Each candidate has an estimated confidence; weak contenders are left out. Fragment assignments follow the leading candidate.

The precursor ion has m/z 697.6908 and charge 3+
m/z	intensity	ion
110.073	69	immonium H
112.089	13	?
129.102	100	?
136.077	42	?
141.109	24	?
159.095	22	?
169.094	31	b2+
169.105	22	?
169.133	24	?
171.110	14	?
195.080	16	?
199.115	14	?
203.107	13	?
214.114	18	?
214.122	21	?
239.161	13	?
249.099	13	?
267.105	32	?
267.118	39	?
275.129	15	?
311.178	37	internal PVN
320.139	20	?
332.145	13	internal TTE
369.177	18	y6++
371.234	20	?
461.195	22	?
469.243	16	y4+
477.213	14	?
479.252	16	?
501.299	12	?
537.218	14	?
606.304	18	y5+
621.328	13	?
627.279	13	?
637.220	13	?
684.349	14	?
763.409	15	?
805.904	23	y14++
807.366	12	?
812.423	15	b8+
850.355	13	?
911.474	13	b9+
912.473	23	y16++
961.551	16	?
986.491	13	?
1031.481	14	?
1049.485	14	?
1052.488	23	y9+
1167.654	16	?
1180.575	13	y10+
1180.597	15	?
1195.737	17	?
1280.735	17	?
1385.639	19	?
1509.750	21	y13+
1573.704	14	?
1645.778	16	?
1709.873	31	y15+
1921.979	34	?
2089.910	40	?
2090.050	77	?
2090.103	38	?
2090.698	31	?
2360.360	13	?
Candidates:
1) APVNVTTEVKSVEMHHEAL - 99%
Calculated mass: 2090.0466 Da; Precursor mass error: +1.9 ppm; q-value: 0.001; Observed mass: 2090.051 Da

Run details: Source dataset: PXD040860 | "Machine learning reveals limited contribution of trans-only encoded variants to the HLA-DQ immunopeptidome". Sample species: Homo sapiens. Prep note: protease digestion skipped. For these measurements the instrument was TripleTOF 5600.